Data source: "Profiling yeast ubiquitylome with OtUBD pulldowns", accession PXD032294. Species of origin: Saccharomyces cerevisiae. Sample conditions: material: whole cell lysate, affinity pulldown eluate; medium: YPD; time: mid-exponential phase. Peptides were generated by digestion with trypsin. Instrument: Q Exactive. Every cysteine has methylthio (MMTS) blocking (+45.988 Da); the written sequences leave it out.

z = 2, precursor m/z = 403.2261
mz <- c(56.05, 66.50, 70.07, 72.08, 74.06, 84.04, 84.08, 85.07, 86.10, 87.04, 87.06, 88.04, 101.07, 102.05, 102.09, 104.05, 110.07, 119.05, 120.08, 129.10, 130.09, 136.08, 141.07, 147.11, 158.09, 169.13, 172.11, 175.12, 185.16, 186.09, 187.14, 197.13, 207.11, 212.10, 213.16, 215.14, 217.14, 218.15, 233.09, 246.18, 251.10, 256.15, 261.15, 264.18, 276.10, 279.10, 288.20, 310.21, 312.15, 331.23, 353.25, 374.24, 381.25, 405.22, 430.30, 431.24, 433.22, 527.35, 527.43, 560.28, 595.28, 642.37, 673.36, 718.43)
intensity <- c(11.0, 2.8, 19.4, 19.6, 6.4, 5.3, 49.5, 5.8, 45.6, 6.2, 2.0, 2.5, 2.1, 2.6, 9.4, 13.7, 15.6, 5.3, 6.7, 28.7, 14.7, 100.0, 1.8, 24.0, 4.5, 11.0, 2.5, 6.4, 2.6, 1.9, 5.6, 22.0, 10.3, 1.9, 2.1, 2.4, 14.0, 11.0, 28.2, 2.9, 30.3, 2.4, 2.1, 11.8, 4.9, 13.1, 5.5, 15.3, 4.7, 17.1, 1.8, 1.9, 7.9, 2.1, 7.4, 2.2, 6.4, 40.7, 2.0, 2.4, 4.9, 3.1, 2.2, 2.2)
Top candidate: YDPVLAK
Match confidence: 0.99
Modifications: none
Explained intensity: 70%
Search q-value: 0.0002
From protein: DNA-directed RNA polymerase I subunit RPA190 (RPA190, P10964)
Protein's organism: Saccharomyces cerevisiae
Fragment matches: 70.07 imm. P, 72.08 imm. V, 84.08 imm. K-NH3, 86.10 imm. L/I, 88.04 imm. D, 129.10 y1-H2O, 130.09 y1-NH3, 136.08 imm. Y, 147.11 y1, 169.13 int PV-CO, 185.16 int VL-CO, 197.13 int PV, 213.16 int VL, 218.15 y2, 251.10 a2, 264.18 y5^2+, 279.10 b2, 310.21 int PVL, 312.15 int DPV, 331.23 y3, 381.25 int PVLA, 430.30 y4, 527.35 y5, 642.37 y6